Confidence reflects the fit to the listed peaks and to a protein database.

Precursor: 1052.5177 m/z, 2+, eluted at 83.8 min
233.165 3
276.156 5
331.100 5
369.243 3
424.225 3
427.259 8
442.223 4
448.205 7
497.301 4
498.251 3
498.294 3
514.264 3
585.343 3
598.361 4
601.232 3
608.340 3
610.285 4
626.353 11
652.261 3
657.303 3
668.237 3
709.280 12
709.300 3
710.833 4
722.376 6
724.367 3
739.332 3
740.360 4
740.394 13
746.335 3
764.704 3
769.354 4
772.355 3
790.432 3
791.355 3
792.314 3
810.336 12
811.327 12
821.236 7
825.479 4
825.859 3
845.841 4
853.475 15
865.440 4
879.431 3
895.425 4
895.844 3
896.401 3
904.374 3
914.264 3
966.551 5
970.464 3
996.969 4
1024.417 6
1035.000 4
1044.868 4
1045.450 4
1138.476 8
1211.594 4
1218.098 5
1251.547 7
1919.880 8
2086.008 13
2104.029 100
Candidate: LAIEAGANIINDVTGGM[+15.9949]GDEK - secure
Intensity explained: 60%
Backbone bonds with an ion: 13 of 20
Protein match: Folic acid synthesis protein fol1 (fol1, Q4LB35)
Residues: 555-575
Species: Schizosaccharomyces pombe
Observed mass: 2103.021 Da
Residues the ladder does not order: L1-A2, I3-E4, G6-A7, D12-V13, G16-M17, G18-D19, E20-K21
Fragment assignments:
233.165 3 ?
276.156 5 y2
331.100 5 ?
369.243 3 ?
424.225 3 ?
427.259 8 b4
442.223 4 ?
448.205 7 y4
497.301 4 ?
498.251 3 ?
498.294 3 b5
514.264 3 ?
585.343 3 ?
598.361 4 a7
601.232 3 ?
608.340 3 b7-H2O
610.285 4 ?
626.353 11 b7
652.261 3 y6
657.303 3 ?
668.237 3 ?
709.280 12 y7
709.300 3 ?
710.833 4 ?
722.376 6 b8-H2O
724.367 3 ?
739.332 3 ?
740.360 4 ?
740.394 13 b8
746.335 3 y8-CH4SO
764.704 3 ?
769.354 4 ?
772.355 3 ?
790.432 3 ?
791.355 3 ?
792.314 3 y8-H2O
810.336 12 y8
811.327 12 ?
821.236 7 ?
825.479 4 a9
825.859 3 ?
845.841 4 ?
853.475 15 b9
865.440 4 ?
879.431 3 ?
895.425 4 ?
895.844 3 ?
896.401 3 ?
904.374 3 ?
914.264 3 ?
966.551 5 b10
970.464 3 ?
996.969 4 ?
1024.417 6 y10
1035.000 4 ?
1044.868 4 ?
1045.450 4 ?
1138.476 8 y11
1211.594 4 ?
1218.098 5 ?
1251.547 7 y12
1919.880 8 y19
2086.008 13 ?
2104.029 100 prec

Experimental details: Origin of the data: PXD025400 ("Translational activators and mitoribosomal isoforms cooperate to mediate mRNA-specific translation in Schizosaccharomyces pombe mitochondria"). The sample originates from Schizosaccharomyces pombe 927. Anti-cMyc immunoprecipitation from mitochondria (Mg2+), short SDS-PAGE migration, Coomassie staining, in-gel trypsin digestion; nanoElute C18 Aurora column 100 min gradient, timsTOF Pro PASEF DDA, m/z 100-1700. Experimental condition: material: mitochondria; extract: anti-cMyc immunoprecipitate. Enzyme: trypsin. Mass spectrometer: timsTOF Pro.